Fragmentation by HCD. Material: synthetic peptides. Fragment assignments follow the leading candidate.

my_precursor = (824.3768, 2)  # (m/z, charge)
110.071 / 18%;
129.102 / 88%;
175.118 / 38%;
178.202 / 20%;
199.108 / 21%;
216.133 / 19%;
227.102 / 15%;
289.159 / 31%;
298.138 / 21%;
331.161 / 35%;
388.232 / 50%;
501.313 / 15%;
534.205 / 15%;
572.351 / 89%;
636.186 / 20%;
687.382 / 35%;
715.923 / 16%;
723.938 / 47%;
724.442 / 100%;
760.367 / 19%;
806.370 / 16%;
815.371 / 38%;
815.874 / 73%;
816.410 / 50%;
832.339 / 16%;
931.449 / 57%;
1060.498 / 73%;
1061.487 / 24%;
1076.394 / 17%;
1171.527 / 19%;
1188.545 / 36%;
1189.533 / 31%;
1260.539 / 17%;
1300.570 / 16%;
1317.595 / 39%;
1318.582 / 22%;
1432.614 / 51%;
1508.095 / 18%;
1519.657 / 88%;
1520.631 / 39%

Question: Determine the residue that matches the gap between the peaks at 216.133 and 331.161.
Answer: Peak-to-peak difference 115.028; matches aspartate (D), residue mass 115.027.

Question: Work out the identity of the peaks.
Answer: 175.118 y1 | 289.159 y2 | 388.232 y3 | 501.313 y4 | 572.351 y5 | 687.382 y6 | 816.410 y7 | 931.449 y8 | 1060.498 y9 | 1188.545 y10 | 1317.595 y11 | 1432.614 y12 | 1519.657 y13 | 216.133 b2 | 331.161 b3 | 832.339 b7 | 1076.394 b9 | 1260.539 b11 | 1171.527 y10-17 | 1300.570 y11-17 | 199.108 b2-17 | 815.371 prec-18^2 | 815.874 prec-17^2

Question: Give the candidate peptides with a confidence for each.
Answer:
#1 KSDEQEDEDAIVNR (confidence 99%)

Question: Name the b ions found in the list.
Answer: b2, b3, b7, b9 and b11.